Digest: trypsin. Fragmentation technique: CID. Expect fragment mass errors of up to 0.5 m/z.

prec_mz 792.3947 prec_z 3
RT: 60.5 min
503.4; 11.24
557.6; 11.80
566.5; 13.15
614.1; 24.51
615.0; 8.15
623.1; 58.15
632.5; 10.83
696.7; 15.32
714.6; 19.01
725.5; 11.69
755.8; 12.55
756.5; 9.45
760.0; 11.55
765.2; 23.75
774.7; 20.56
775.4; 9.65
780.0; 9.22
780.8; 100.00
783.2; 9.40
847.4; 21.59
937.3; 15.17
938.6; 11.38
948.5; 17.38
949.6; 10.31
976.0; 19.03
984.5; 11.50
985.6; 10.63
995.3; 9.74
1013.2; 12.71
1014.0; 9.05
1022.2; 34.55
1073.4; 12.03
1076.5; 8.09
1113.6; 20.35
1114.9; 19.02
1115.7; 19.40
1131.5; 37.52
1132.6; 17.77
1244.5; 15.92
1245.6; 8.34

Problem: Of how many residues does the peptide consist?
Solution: Length: 21 residues.

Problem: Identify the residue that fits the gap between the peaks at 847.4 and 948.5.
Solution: The gap amounts to 101.1; the matching residue is threonine (T) at residue mass 101.0.

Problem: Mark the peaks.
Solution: y12^2 = 623.1, b9 = 1131.5, b18^2 = 1022.2, b13^2 = 765.2, y8 = 847.4, b9-H2O = 1113.6, b12^2 = 714.6, b9 M+1 = 1132.6, y9 = 948.5, y12 = 1244.5, y13^2 = 696.7, b16^2 = 937.3, b9^2 = 566.5, b8 = 984.5, y17^2 = 938.6, y5 = 503.4, y9 M+1 = 949.6, y18^2 = 995.3, y12 M+1 = 1245.6, y10 = 1076.5

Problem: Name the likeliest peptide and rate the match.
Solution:
1) EAWLRVDNFPAQTSQEGIGEK (99%)

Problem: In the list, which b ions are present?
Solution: b8, b9, b12, b13, b16 and b18.

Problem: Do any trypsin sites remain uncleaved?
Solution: 1 (after R5).

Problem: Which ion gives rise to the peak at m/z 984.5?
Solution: m/z 984.5 corresponds to b8, i.e. the first 8 residues (EAWLRVDN), charge 1+.